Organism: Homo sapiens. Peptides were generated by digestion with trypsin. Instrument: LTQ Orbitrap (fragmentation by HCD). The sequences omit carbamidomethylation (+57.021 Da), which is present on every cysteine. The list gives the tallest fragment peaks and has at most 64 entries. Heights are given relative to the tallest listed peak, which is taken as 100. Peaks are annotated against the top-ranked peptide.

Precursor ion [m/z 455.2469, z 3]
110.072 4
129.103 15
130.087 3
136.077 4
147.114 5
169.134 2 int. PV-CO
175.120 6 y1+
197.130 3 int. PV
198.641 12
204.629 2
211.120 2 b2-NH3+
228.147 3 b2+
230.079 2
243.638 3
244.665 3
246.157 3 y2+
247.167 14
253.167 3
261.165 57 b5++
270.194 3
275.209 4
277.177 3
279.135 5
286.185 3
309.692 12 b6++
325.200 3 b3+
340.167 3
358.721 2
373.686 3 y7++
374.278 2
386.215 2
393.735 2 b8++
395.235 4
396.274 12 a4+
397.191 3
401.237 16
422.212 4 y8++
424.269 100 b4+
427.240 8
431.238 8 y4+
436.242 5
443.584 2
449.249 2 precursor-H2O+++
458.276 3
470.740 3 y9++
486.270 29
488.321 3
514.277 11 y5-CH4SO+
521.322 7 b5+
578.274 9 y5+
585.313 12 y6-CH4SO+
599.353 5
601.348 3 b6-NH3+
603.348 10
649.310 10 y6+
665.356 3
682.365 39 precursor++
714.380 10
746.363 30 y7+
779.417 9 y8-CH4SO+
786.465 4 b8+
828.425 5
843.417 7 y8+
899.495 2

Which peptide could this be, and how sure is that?
ARPVPPPAM(+15.99)NAAR
Confidence: 0.99

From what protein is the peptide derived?
Isoform 2 of Phosphoribosyl pyrophosphate synthase-associated protein 1 (PRPSAP1, Q14558-2), residues 22 to 34.

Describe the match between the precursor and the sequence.
Theoretical m/z = 455.2470, thus error = -0.1 ppm.